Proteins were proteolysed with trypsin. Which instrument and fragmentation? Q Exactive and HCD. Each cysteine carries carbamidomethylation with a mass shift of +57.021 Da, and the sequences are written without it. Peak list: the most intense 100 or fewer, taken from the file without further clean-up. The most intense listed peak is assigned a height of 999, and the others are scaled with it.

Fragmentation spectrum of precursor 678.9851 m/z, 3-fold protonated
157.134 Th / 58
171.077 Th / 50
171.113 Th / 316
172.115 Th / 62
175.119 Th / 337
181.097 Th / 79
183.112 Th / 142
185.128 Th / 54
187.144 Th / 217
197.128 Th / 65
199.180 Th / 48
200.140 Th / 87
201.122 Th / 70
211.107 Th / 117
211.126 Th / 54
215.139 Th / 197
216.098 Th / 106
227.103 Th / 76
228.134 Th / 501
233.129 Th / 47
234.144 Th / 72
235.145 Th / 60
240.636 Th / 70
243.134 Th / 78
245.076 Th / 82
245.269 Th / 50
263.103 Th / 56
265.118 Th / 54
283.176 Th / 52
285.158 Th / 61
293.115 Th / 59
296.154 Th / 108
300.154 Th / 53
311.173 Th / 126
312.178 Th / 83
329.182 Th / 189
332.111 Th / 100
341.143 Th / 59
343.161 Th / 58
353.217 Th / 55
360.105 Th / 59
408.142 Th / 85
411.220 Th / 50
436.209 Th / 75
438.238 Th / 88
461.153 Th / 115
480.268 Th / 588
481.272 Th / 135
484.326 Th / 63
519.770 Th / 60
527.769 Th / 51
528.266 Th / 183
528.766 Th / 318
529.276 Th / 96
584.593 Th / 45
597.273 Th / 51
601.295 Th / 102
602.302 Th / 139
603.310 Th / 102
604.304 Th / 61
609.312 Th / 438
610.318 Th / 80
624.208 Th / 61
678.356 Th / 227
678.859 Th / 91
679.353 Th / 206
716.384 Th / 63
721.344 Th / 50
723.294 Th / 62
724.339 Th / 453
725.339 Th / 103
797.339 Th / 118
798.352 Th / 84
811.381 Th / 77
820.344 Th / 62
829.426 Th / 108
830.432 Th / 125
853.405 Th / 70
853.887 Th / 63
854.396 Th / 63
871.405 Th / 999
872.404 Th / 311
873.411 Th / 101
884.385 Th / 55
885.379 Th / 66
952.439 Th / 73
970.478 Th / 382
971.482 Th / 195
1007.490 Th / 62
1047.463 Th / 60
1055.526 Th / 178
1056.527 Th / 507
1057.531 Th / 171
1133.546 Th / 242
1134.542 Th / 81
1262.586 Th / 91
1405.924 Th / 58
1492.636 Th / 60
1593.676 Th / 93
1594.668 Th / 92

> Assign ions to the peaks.
175.119 y1 | 187.144 internal-TL-CO | 197.128 internal-TL-H2O | 200.140 a2 | 211.107 b2-NH3 | 215.139 internal-TL | 216.098 internal-NT | 227.103 internal-EP | 228.134 b2 | 240.636 y4²⁺ | 245.076 internal-DE | 263.103 internal-FD | 265.118 internal-EY-CO | 293.115 internal-EY | 296.154 y5-H2O²⁺ | 311.173 b3-H2O | 329.182 b3 | 332.111 internal-TDD | 360.105 internal-DDE | 408.142 internal-DEY | 436.209 y7²⁺ | 461.153 internal-TDDE | 480.268 y4 | 481.272 y4 isotope | 609.312 y5 | 610.318 y5 isotope | 724.339 y6 | 725.339 y6 isotope | 797.339 y13²⁺ | 853.405 y7-H2O | 853.887 y14²⁺ | 854.396 y14²⁺ isotope | 871.405 y7 | 872.404 y7 isotope | 873.411 y7 2nd isotope | 885.379 b8-NH3 | 952.439 y16-H2O²⁺ | 970.478 y8 | 971.482 y8 isotope | 1047.463 b9-H2O | 1133.546 y9 | 1134.542 y9 isotope | 1262.586 y10 | 1492.636 y12 | 1593.676 y13 | 1594.668 y13 isotope

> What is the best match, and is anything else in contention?
INTLTDDEYVFDEPAHR
How sure: 0.99

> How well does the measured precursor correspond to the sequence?
Calculated m/z 678.9850 implies an error of +0.2 ppm.